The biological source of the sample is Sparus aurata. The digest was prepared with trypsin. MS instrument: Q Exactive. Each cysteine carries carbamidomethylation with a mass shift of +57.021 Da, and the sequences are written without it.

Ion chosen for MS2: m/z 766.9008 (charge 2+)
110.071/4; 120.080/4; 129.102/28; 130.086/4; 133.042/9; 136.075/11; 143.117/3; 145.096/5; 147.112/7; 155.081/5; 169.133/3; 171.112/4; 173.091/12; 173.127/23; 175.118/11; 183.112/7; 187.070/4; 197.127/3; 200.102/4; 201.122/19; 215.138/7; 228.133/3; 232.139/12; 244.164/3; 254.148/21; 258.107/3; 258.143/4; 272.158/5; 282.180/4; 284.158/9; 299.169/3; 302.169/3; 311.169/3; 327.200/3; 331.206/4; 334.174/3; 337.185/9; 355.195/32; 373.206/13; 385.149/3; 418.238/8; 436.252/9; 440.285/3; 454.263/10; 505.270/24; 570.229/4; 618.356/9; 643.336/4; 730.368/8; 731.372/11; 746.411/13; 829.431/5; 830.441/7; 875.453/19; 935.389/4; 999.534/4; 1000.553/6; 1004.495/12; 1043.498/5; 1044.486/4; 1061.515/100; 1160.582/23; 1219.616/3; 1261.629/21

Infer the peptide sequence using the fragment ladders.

The precursor has m/z 766.9008 and charge 2+, which gives a neutral mass of 1531.787 Da.

Start at 19.018 (water plus a proton) and follow the y series from the C-terminus:
y1 175.118: +156.100 = R
y2 232.139: +57.021 = G
y3 331.206: +99.067 = V
y4 418.238: +87.032 = S
y5 505.270: +87.032 = S
y6 618.356: +113.086 = L/I
y7 746.411: +128.055 = Q
y8 875.453: +129.042 = E
y9 1004.495: +129.042 = E
y10 1061.515: +57.020 = G
y11 1160.582: +99.067 = V
y12 1261.629: +101.047 = T
The last y ion falls 271.17 short of MH+, which corresponds to an unassigned stretch

Stepping through the b ions from the N-terminus, beginning from a proton (1.007):
b2 173.091: +172.084 = a gap consistent with A + T
b3 272.158: +99.067 = V
b4 373.206: +101.048 = T

Partial sequence: {172.084}VTVGEEQLSSVGR. L stands for leucine or isoleucine, which have the same mass.

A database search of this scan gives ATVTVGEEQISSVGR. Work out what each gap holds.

172.084 = AT (calculated 172.085)
Calculated mass 1531.784 Da; observed 1531.787 Da.

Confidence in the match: high, 99%
Explained peaks: a2 at 145.096, b2-H2O at 155.081, b2 at 173.091, TV-CO internal at 173.127, y1 at 175.118, TV-H2O internal at 183.112, GE internal at 187.070, TV internal at 201.122, y2 at 232.139, a3 at 244.164, b3-H2O at 254.148, EQ internal at 258.107, TVG internal at 258.143, b3 at 272.158, TVT-H2O internal at 284.158, TVT internal at 302.169, y3 at 331.206, b4-H2O at 355.195, b4 at 373.206, y4 at 418.238, b5-H2O at 454.263, y5 at 505.270, y6 at 618.356, y14++ at 731.372, y7 at 746.411, y8 at 875.453, y9 at 1004.495, y10-H2O at 1043.498, y10-NH3 at 1044.486, y10 at 1061.515, y11 at 1160.582, y12 at 1261.629